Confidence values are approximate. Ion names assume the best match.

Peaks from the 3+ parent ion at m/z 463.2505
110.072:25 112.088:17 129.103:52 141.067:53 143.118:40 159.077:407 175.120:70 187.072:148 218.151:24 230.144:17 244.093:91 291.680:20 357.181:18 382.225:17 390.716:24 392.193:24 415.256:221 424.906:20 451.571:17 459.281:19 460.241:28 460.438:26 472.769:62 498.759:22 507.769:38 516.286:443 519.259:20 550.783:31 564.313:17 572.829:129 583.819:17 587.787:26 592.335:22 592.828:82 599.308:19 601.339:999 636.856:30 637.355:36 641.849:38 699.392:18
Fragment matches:
| m/z | ion |
|---|---|
| 601.339 | y10++ |
| 516.286 | y8++ |
| 159.077 | a2 |
| 415.256 | y6++ |
| 187.072 | b2 |
| 572.829 | y9++ |
| 244.093 | b3 |
| 592.828 | y10-NH3++ |
| 175.120 | y1 |
| 472.769 | y7++ |
| 507.769 | y8-NH3++ |
| 637.355 | y11++ M+1 |
| 636.856 | y11++ |
| 592.335 | y10-H2O++ |
| 424.906 | y11+++ |
| 459.281 | y3 |
| 699.392 | y5-NH3 |
| 357.181 | b4 |
| 112.088 | Imm-R-NH3 |
| 230.144 | y3++ |
| 564.313 | y9-NH3++ |
Candidate peptides:
1) DAGLSDIKEQRR (near certain)
Modified residues: none
Elemental formula: C56H98N20O21
Explained intensity: 85%
Bonds covered: 8 of 11
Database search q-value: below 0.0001
Protein match: Cobalt ABC transporter, inner membrane subunit CbiQ (DEACI_1324, A0A8S0WX18)
Protein's organism: Acididesulfobacillus acetoxydans
Neutral mass: 1386.730 Da
Residues whose order the peaks leave open: I7-E9, Q10-R11

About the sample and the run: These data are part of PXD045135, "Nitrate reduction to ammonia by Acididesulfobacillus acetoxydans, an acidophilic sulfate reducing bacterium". The origin of the sample is Acididesulfobacillus acetoxydans. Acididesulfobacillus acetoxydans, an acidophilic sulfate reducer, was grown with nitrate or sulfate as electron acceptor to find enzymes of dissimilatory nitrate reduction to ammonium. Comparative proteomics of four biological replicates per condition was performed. Recorded for this sample: strain: DSM 29876; material: cells; medium: anoxic basal medium with glycerol and yeast extract; time: mid-exponential phase; treatment: nitrate as electron acceptor (20 mM nitrate). The sample was digested using trypsin. Spectra were recorded on Orbitrap Exploris 480 using HCD fragmentation.